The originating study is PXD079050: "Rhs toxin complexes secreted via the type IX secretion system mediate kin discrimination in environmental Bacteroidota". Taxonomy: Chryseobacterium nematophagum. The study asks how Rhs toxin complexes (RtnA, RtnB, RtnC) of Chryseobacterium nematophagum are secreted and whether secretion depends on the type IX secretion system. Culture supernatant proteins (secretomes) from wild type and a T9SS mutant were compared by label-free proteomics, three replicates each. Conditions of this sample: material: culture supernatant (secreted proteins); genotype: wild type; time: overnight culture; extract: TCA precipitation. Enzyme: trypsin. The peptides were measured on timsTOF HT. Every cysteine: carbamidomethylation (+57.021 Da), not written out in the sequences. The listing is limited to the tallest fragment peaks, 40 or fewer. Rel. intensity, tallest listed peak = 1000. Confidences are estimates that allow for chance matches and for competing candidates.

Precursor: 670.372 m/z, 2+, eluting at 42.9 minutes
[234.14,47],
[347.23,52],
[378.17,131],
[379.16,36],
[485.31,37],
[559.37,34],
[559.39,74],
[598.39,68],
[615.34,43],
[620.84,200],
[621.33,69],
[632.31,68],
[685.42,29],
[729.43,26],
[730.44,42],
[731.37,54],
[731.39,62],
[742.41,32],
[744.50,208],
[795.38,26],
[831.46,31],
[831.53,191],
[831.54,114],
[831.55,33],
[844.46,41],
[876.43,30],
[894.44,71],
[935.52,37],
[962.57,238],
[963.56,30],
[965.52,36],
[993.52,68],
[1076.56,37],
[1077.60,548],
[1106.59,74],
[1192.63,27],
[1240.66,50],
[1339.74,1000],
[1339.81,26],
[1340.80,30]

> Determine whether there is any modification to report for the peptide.
No.

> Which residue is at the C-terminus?
Lysine (K)

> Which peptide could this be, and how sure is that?
VYDMSGKLVISK [high]

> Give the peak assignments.
1339.74 [parent]; 1077.60 [y10]; 962.57 [y9]; 744.50 [y7]; 620.84 [y11++]; 831.53 [y8]; 378.17 [b3]; 559.39 [y5]; 1106.59 [b10]; 894.44 [b8]; 993.52 [b9]; 347.23 [y3]; 1240.66 [y11]; 234.14 [y2]; 965.52 [a9]; 876.43 [b8-H2O]

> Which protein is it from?
T9SS C-terminal target domain-containing protein (D1631_00675, A0A3M7TED3), residues 605 to 616 (shared; other genes: 1).